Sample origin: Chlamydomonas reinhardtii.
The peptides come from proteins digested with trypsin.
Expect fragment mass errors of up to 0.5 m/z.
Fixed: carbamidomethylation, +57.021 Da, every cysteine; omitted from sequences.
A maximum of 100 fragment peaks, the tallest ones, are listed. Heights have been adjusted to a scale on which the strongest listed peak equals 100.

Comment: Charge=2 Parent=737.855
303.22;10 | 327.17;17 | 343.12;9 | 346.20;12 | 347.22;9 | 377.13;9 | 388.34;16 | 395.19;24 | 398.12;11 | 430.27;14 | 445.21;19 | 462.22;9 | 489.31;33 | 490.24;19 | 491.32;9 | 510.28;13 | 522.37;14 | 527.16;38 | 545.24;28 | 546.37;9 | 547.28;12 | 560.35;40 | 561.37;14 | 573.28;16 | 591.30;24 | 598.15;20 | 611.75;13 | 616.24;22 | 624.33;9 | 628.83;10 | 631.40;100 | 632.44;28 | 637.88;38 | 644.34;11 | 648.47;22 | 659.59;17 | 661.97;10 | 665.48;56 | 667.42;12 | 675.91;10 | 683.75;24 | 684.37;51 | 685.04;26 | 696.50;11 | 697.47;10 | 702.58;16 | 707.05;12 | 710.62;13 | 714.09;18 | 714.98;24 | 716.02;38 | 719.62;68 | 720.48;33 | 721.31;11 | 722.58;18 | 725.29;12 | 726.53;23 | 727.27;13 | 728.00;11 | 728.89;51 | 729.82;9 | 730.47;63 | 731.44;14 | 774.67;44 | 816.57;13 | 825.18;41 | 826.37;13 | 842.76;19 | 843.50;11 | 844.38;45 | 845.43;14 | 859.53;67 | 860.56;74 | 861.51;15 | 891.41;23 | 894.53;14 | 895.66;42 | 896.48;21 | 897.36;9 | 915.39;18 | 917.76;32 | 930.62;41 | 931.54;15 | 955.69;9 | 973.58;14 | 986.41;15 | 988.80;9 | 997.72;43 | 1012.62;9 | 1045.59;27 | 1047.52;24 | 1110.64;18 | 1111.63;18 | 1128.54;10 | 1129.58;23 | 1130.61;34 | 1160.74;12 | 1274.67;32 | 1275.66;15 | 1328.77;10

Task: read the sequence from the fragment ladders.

Precursor record: m/z 737.855 | charge 2+ | neutral mass 1473.695 Da.

y series, read from the C-terminus, beginning at water plus a proton (19.018):
y 388.34: +369.32 = an unassigned stretch
y 489.31: +100.97 = T
y 560.35: +71.04 = A
y 631.40: +71.05 = A
y 730.47: +99.07 = V
y 859.53: +129.06 = E
y 930.62: +71.09 = A
y 1045.59: +114.97 = D
y 1160.74: +115.15 = D
y 1274.67: +113.93 = maybe N, or G + G
Last y ion to whole peptide (MH+): 200.03 = tentatively A + E, or L/I + S, or T + V, order unknown

The b ions, taken from the N-terminus, build up from a proton (1.007):
b 545.24: +544.23 = an unassigned stretch
b 616.24: +71.00 = A
b 844.38: +228.14 = tentatively D + L/I, or E + V, or M + P, or N + N, order unknown
b 915.39: +71.01 = A
b 986.41: +71.02 = A

Sequence with mass gaps: <200.03><113.93>DDAEVAAT<369.32>.

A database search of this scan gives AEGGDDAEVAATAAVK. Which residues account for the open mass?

AE weighs 200.080, for the gap of 200.03.
GG weighs 114.043, for the gap of 113.93.
AAVK weighs 369.238, for the gap of 369.32.
Total: 1473.695 Da calculated, 1473.695 Da from the precursor.

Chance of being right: 99%
Interpreted peaks:
388.34 → y4
430.27 → b5 or y9^2
489.31 → y5
527.16 → b6-H2O
545.24 → b6
546.37 → b6 M+1
560.35 → y6
561.37 → y6 M+1
598.15 → b7-H2O
616.24 → b7
631.40 → y7
632.44 → y7 M+1
637.88 → y14^2
702.58 → y15^2
727.27 → b8-H2O
728.89 → precursor-H2O^2
730.47 → y8
731.44 → y8 M+1
844.38 → b9
845.43 → b9 M+1
859.53 → y9
915.39 → b10
930.62 → y10
931.54 → y10 M+1
986.41 → b11
1045.59 → y11
1160.74 → y12
1274.67 → y14
1275.66 → y14 M+1